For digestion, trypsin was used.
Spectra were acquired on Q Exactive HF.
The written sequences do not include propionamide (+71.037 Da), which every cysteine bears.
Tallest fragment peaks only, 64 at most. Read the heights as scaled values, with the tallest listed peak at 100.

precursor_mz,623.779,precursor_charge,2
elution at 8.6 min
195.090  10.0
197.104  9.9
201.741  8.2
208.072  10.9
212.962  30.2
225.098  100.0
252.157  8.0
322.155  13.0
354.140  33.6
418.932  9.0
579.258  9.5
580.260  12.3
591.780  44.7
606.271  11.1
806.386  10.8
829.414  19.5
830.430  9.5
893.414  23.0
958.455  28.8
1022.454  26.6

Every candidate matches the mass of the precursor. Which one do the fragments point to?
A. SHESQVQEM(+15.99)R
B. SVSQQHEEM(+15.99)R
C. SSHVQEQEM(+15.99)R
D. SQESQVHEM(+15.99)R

Final answer: A, SHESQVQEM(+15.99)R. Compare the matched b and y ions: 8 for A, 2 for B, 3 for C and 2 for D.

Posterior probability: 99%
Ion assignments: 322.155 y2, 579.258 y4, 806.386 y6, 893.414 y7, 1022.454 y8, 580.260 y9^2, 225.098 b2, 354.140 b3, 829.414 y7-CH4SO, 958.455 y8-CH4SO, 197.104 a2, 591.780 precursor-CH4SO^2